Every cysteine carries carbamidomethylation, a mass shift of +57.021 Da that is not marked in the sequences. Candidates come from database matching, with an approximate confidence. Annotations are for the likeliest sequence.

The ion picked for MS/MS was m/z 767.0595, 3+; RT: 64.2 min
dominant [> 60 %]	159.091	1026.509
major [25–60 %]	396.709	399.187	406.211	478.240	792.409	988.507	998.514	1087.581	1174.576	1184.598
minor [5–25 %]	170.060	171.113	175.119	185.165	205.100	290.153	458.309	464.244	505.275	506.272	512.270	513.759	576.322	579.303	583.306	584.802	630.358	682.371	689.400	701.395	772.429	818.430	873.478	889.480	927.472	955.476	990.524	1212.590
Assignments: Imm-W = 159.091 | internal AV = 171.113 | b5^2+ = 290.153 | b7^2+ = 396.709 | internal PTAE = 399.187 | y4 = 406.211 | b8^2+ = 478.240 | y5 = 505.275 | internal PTAEI = 512.270 | b9^2+ = 513.759 | y6 = 576.322 | b5 = 579.303 | internal PTAEIA = 583.306 | y7 = 689.400 | b7 = 792.409 | y9 = 889.480 | a8 = 927.472 | b8 = 955.476 | y10 = 990.524 | a9 = 998.514 | b9 = 1026.509 | y11 = 1087.581 | a10 = 1184.598 | b10 = 1212.590
Interpretation: HIRGDVNYAWPTAEIAVMGAK, probability 99%
Molecular formula: C103H159N29O29S; Calculated mass: 2298.1579 Da; Explained intensity: 74%; Bonds covered: 11 of 20; Order taken from the database: H1-D5, V6-N7, A13-E14, M18-K21

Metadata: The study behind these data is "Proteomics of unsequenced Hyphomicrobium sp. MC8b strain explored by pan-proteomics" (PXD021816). Organism(s): Hyphomicrobium sp. MC8b. Cell pellets lysed in LDS buffer with bead beating; short SDS-PAGE, single gel band in-gel trypsin digestion; nanoLC C18 90-min gradient on Q Exactive HF, Top20 data-dependent HCD, label-free quantification. Enzyme: trypsin. Acquisition was done on Q Exactive HF.